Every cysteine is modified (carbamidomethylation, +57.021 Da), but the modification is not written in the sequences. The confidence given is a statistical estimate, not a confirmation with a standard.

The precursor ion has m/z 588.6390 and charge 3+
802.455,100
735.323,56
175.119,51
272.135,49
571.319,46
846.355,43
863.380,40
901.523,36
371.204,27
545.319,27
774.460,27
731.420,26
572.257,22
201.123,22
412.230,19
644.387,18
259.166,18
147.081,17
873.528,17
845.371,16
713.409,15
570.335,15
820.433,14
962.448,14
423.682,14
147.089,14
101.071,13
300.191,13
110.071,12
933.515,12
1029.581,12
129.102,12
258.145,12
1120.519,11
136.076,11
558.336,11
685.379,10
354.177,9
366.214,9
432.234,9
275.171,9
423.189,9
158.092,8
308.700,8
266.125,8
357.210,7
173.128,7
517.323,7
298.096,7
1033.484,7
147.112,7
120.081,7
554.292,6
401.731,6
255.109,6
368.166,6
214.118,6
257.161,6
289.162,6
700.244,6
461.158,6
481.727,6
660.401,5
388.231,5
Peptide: FRQIVSAVQYCHQK
Match confidence: 0.99
Next best: none in contention
PTMs: only the fixed ones; Precursor mass error: +0.8 ppm; Explained intensity: 63%; Bond coverage: 11 of 13; Precursor neutral mass: 1762.895 Da; Stretches of unproven order: F1-Q3
Marked peaks:
802.455,100 b7
735.323,56 y5
175.119,51 none
272.135,49 none
571.319,46 none
846.355,43 y6-NH3
863.380,40 y6
901.523,36 b8
371.204,27 none
545.319,27 b4
774.460,27 a7
731.420,26 b6
572.257,22 y4
201.123,22 none
412.230,19 y3
644.387,18 b5
259.166,18 none
147.081,17 none
873.528,17 a8
845.371,16 none
713.409,15 b6-H2O
570.335,15 none
820.433,14 none
962.448,14 y7
423.682,14 y6-NH3++
147.089,14 none
101.071,13 Imm-Q
300.191,13 int(IVS)
110.071,12 Imm-H
933.515,12 none
1029.581,12 b9
129.102,12 y1-H2O
258.145,12 y2-NH3
1120.519,11 y9
136.076,11 Imm-Y
558.336,11 none
685.379,10 none
354.177,9 none
366.214,9 b6++
432.234,9 b3
275.171,9 y2
423.189,9 none
158.092,8 none
308.700,8 none
266.125,8 int(HQ)
357.210,7 b6-H2O++
173.128,7 none
517.323,7 a4
298.096,7 int(CH)
1033.484,7 y8
147.112,7 y1
120.081,7 Imm-F
554.292,6 none
401.731,6 b7++
255.109,6 none
368.166,6 y5++
214.118,6 none
257.161,6 y2-H2O
289.162,6 none
700.244,6 none
461.158,6 int(YCH)
481.727,6 y7++
660.401,5 none
388.231,5 none

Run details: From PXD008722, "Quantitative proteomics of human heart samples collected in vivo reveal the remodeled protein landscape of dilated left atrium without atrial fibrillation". Taxonomy: Homo sapiens. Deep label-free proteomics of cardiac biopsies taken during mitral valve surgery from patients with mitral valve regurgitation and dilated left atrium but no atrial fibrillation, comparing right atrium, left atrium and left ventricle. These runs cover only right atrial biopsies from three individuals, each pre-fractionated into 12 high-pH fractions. Recorded for this sample: material: right atrium biopsy; clinical group: mitral valve regurgitation; fraction: 6. Digestion protease: trypsin. Peptides were fragmented with HCD and the spectra were recorded on Q Exactive.